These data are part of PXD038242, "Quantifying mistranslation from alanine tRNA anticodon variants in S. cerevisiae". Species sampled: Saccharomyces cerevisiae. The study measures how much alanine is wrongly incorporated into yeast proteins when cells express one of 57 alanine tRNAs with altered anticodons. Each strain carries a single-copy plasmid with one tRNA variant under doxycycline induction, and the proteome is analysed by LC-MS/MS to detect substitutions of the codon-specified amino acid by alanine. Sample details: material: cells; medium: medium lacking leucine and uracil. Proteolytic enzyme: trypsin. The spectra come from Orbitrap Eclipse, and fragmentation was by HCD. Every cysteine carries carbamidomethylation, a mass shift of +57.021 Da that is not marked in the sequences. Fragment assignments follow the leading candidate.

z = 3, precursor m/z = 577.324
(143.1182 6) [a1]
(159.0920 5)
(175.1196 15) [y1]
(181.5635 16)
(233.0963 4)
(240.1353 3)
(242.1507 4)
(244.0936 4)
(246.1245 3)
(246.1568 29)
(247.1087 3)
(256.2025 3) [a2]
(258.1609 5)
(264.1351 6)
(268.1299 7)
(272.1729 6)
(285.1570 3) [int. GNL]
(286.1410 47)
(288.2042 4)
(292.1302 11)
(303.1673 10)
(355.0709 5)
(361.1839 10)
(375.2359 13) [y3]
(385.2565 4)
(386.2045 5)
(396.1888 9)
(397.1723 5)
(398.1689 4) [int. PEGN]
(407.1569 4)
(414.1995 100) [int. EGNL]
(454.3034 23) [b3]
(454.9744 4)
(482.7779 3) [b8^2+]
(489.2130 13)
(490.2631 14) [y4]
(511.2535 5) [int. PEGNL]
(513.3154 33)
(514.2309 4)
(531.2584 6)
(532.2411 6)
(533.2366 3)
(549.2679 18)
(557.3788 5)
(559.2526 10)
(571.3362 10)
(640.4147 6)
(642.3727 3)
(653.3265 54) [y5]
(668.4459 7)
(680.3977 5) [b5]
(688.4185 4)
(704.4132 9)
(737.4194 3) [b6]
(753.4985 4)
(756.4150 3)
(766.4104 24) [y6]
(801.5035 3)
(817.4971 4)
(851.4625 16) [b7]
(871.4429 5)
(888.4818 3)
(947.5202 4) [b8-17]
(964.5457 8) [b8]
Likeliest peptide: K[Acetyl]LK[Acetyl]PEGNLLYDTVR (high, 85%); another sequence or form (very low, 15%)
Elemental formula: C78H128N20O24; Calculated mass: 1728.9410 Da; Explained intensity: 45%; Protein: Ribosome biogenesis protein NOP53 (NOP53, Q12080); Residues: 408-421; Neutral mass: 1728.950 Da